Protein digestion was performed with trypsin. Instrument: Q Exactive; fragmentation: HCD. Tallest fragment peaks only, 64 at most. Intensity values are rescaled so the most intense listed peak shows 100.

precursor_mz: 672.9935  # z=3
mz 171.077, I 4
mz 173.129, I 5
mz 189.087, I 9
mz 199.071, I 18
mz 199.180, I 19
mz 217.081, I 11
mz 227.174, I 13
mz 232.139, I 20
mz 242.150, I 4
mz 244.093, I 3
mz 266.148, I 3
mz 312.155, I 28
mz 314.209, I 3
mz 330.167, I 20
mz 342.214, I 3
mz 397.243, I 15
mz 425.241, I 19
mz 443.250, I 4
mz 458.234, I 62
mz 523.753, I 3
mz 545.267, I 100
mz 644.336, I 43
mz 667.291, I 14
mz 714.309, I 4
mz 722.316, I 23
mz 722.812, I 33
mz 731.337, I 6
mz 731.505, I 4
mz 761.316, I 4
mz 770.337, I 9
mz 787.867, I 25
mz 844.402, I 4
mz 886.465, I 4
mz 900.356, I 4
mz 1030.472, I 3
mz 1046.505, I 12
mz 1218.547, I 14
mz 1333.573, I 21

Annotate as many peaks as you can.
y2 +GR = 232.139 | y4 +PE = 458.234 | y5 +S = 545.267 | y6 +V = 644.336 | y7 +K[GG] = 886.465 | y8 +C[Carbamidomethyl] = 1046.505 | y8^2+ = 523.753 | y10 +GD = 1218.547 | y11 +D = 1333.573 | y11^2+ = 667.291 | y13^2+ +LQ = 787.867 | y14^2+ +L = 844.402 | b2 +ES = 217.081 | b3 +L = 330.167 | b4 +L = 443.250 | y12-H2O^2+ = 722.316 | y12-NH3^2+ = 722.812 | b2-H2O = 199.071 | b3-H2O = 312.155 | b4-H2O = 425.241 | a2 = 189.087 | internal LL-CO = 199.180 | internal LL = 227.174 | internal LQ = 242.150 | internal QD = 244.093 | internal SLL = 314.209 | internal K[GG]V = 342.214

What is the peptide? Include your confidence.
ESLLLQDGDC[Carbamidomethyl]K[GG]VSPEGR (prob. 0.99)

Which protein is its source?
ETS domain-containing protein Elk-3 (Elk3, P41971), residues 103 to 119.

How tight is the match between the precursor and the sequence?
Theoretical m/z = 672.9933, thus error = +0.2 ppm.

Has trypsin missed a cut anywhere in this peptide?
No, none.

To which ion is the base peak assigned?
The ion observed at m/z 545.267 is y5. It represents the last 5 residues (SPEGR), charge 1+.